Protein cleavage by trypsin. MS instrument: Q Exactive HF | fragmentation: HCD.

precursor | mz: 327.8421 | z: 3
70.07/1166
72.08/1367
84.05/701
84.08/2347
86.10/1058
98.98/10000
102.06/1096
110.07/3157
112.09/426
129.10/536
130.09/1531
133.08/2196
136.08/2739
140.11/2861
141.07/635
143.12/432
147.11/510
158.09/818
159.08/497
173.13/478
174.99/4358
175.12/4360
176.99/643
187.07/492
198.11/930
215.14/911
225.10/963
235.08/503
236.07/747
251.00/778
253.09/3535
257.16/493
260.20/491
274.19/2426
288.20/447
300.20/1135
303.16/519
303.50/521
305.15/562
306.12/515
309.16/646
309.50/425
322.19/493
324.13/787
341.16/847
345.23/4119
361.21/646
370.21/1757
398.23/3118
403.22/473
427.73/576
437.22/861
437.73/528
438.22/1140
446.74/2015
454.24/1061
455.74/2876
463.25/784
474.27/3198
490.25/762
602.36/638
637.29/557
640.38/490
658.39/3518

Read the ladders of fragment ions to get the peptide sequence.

Charge 3+ and m/z 327.8421 put the neutral mass of the precursor at 980.504 Da.

In the y series, reading runs from the C-terminus and begins at water plus a proton (19.018):
y1 175.12: +156.10 = R
y2 274.19: +99.07 = V
y3 345.23: +71.04 = A
y4 474.27: +129.04 = E
y ion 658.39: +184.12 = a gap (could be A + L/I, in either order)
Last y ion to whole peptide (MH+): 323.12 = a gap (could be H + W, in either order)

b ions read from the N-terminal end; the starting point is a proton (1.007):
b ion 187.07: +186.06 = a gap (could be W, or A + D, or E + G, in either order)
b ion 324.13: +137.06 = H
b ion 637.29: +313.16 = a gap, not read here
Delta (MH+ - H2O - last b): 326.21 = a gap, not read here

What the steps support is [186.06 Da]H[184.12 Da]EAVR; they leave the rest open.

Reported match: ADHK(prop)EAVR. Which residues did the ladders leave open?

AD accounts for the 186.06 gap (calc. 186.064).
K(prop) accounts for the 184.12 gap (calc. 184.121).
Whole peptide: calculated 980.504 Da, measured 980.504.

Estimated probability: 90%
Ions assigned:
y1	175.12
y2	274.19
y3	345.23
y4	474.27
y5	658.39
y6++	398.23
y7++	455.74
b2	187.07
b3	324.13
b5	637.29
y1-NH3	158.09
y2-NH3	257.16
y5-H2O	640.38
y7-H2O++	446.74
b3-H2O	306.12
a2	159.08
internal DHK(prop)	437.22
Imm-V	72.08
Imm-E-H2O	84.05
Imm-E	102.06
Imm-H	110.07
Imm-R-NH3	112.09